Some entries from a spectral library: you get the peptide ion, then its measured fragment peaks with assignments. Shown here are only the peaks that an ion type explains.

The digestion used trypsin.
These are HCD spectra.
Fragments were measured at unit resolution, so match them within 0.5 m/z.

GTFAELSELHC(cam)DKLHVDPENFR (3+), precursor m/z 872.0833
159.09 <7> [b2+]
175.14 <7> [y1+]
306.17 <7> [b3+]
322.22 <7> [y2+]
377.17 <7> [b4+]
478.38 <8> [a5+]
488.30 <8> [b5-H2O+]
506.28 <9> [b5+]
662.38 <100> [y5+]
663.38 <41> [y5+ iso1]
765.53 <11> [y12++]
777.46 <16> [y6+]
778.43 <8> [y6+ iso1]
833.96 <14> [y13++]
876.59 <8> [y7+]
998.63 <7> [y16++]
1013.61 <21> [y8+]
1055.11 <10> [y17++]
1126.66 <13> [y9+]
1529.85 <7> [y12+]
ID confidence: high